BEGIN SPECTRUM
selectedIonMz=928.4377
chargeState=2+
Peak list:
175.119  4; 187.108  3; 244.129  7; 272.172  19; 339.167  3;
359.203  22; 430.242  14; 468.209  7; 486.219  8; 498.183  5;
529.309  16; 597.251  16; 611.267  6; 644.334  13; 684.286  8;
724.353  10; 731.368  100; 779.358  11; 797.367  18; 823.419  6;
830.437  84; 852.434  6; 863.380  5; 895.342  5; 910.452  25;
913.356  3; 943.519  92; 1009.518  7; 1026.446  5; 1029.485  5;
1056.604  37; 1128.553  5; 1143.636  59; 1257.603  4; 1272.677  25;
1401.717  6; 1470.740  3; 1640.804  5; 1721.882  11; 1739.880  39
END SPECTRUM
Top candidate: VSTS(+79.97)EESLLVSDVASPR
Confidence: 0.60
Other contenders: VS(+79.97)TSEESLLVSDVASPR, probability 0.25; VST(+79.97)SEESLLVSDVASPR, probability 0.15
Positional isomers that this scan does not fully resolve.
From protein: Unconventional myosin-IXb-like (A0A913WQG1); Residues: 1029-1045; Protein's organism: Exaiptasia diaphana; Observed mass: 1854.861 Da
Fragment annotation under the best match: 175.119: y1, 272.172: y2, 359.203: y3, 430.242: y4, 529.309: y5, 644.334: y6, 731.368: y7, 830.437: y8, 943.519: y9, 1056.604: y10, 1143.636: y11, 1272.677: y12, 1401.717: y13, 187.108: b2, 913.356: b8, 1026.446: b9, 1470.740: y14-H3PO4, 486.219: b5-H3PO4, 895.342: b8-H2O

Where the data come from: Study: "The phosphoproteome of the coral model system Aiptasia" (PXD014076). Sample species: Exaiptasia diaphana. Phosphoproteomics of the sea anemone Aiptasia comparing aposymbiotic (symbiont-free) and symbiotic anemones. The protease here was trypsin. Fragment peaks have been charge-reduced to 1+ wherever their charge could be determined.